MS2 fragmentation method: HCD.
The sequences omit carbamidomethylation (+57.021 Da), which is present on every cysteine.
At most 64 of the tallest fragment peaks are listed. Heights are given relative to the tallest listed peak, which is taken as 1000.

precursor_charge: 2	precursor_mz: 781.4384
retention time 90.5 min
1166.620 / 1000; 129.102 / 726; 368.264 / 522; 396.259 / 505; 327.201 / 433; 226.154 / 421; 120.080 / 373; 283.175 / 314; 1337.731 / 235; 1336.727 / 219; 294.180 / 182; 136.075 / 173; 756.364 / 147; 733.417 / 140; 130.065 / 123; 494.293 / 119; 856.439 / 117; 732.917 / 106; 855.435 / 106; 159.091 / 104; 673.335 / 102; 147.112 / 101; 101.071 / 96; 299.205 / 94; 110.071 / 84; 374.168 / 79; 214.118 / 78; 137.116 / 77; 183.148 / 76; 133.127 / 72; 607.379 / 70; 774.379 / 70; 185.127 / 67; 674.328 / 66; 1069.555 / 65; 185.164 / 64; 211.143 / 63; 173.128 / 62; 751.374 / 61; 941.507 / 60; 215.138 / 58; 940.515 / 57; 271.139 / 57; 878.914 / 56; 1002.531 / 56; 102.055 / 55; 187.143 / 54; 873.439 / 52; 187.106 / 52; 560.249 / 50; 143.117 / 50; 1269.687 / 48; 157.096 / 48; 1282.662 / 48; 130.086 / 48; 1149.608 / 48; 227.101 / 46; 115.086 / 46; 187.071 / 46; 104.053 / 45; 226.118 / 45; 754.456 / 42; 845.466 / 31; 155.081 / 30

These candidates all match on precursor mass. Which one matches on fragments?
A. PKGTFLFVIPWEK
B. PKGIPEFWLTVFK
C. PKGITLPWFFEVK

It is B, PKGIPEFWLTVFK. Matched b and y fragment ions: 5 for A, 12 for B and 8 for C.

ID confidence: 99%
Peak annotations: 102.055 (E immonium), 120.080 (F immonium), 129.102 (y1-H2O), 130.086 (y1-NH3), 147.112 (y1), 159.091 (W immonium), 183.148 (int(IP-CO)), 187.143 (int(LT-CO)), 211.143 (int(IP)), 215.138 (int(LT)), 226.154 (b2), 227.101 (int(PE)), 283.175 (b3), 294.180 (y2), 299.205 (int(KGI)), 368.264 (a4), 374.168 (int(PEF)), 396.259 (b4), 494.293 (y4), 560.249 (int(PEFW)), 607.379 (y5), 673.335 (int(PEFWL)), 732.917 (y12^2), 733.417 (y12^2 M+1), 774.379 (int(PEFWLT)), 940.515 (y7), 1069.555 (y8), 1166.620 (y9), 1336.727 (y11), 1337.731 (y11 M+1)